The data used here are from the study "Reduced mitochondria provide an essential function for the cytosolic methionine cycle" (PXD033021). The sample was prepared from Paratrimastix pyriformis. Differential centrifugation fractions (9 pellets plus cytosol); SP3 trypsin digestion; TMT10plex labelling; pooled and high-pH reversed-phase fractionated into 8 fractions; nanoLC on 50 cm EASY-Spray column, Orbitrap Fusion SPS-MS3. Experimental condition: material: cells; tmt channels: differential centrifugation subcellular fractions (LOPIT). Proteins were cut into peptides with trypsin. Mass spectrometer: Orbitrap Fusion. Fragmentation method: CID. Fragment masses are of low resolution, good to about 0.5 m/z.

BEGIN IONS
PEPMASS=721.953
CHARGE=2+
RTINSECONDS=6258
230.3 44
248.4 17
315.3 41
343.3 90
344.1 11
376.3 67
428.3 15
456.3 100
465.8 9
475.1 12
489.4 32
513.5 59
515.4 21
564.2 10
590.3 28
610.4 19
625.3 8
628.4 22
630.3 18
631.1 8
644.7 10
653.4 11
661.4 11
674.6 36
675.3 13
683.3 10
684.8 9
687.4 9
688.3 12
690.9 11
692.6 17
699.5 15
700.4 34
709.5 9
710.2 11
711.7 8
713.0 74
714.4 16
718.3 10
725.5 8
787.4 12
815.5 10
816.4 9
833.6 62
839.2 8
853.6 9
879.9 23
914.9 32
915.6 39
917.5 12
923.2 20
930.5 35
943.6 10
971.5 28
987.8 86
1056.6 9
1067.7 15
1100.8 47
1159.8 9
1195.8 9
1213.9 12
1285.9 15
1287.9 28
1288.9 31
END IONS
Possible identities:
#1 (+229.16)-LIGPN(+0.98)GATLK(+229.16), 0.99
Modified residues: a TMT 6/10/11-plex tag on the N-terminus, deamidation on N5 and a TMT 6/10/11-plex tag on K10; Calculated mass: 1441.8910 Da; Explained intensity: 54%; Backbone bonds with an ion: 9 of 9; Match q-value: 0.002; Protein match: KRR1 small subunit processome component (PAPYR_3684, A0ABQ8UPA3); Position in protein: 163-172; Species: Paratrimastix pyriformis; Neutral mass: 1441.891 Da; Order taken from the database: none
Marked peaks: y1 376.3, y2 489.4, y3 590.3, y4 661.4, y5 718.3, y6 833.6, y7 930.5, y7++ 465.8, y8 987.8, y9 1100.8, b1 343.3, b2 456.3, b3 513.5, b4 610.4, b5 725.5, b7 853.6, b9 1067.7, y6-H2O 815.5, a1 315.3, a2 428.3, precursor-H2O++ 713.0